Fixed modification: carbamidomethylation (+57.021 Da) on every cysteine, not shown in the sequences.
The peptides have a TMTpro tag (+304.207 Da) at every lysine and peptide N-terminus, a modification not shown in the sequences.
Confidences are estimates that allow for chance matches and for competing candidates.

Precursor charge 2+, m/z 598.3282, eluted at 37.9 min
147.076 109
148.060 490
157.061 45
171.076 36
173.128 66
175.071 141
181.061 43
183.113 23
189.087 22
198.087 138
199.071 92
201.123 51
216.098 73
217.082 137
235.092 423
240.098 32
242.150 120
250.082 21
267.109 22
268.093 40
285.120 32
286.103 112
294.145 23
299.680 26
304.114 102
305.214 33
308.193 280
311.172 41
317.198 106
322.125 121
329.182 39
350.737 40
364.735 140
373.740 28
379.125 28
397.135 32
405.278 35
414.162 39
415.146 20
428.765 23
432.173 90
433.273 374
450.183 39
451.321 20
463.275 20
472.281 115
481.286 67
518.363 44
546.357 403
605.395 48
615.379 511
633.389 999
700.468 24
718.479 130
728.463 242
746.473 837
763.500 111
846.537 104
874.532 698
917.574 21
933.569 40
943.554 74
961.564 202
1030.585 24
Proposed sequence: QLSLQSSE
ID confidence: confident, 99%
Lower-ranked matches: none found
Molecular formula: C44[13C]7H87N11[15N]2O19; Error: +0.1 ppm; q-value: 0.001; Source protein: Tyrosine-protein phosphatase non-receptor type 5 (Ptpn5, P54830); Protein positions: 534-541; Organism: Mus musculus; Order not shown by the fragments: none
Peak identities:
147.076,internal-SS-28
148.060,y1
157.061,internal-SS-18
173.128,internal-LS-28
175.071,internal-SS
183.113,internal-LS-18
198.087,internal-QS-18
201.123,internal-LS
216.098,internal-QS
217.082,y2-18
235.092,y2
242.150,internal-LQ
304.114,y3-18
305.214,tag ion
311.172,internal-SLQ-18
322.125,y3
329.182,internal-SLQ
405.278,a1
432.173,y4-18
433.273,b1
450.183,y4
518.363,a2
546.357,b2
605.395,a3
615.379,b3-18
633.389,b3
718.479,a4
728.463,b4-18
746.473,b4
846.537,a5
874.532,b5
933.569,a6
943.554,b6-18
961.564,b6
1030.585,b7-18

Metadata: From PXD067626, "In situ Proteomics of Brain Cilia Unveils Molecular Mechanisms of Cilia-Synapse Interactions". This sample is of Mus musculus origin. Sample details: extract: streptavidin-enriched biotinylated proteins; fraction: fraction 3. Proteolytic enzyme: trypsin. MS/MS fragmentation: HCD.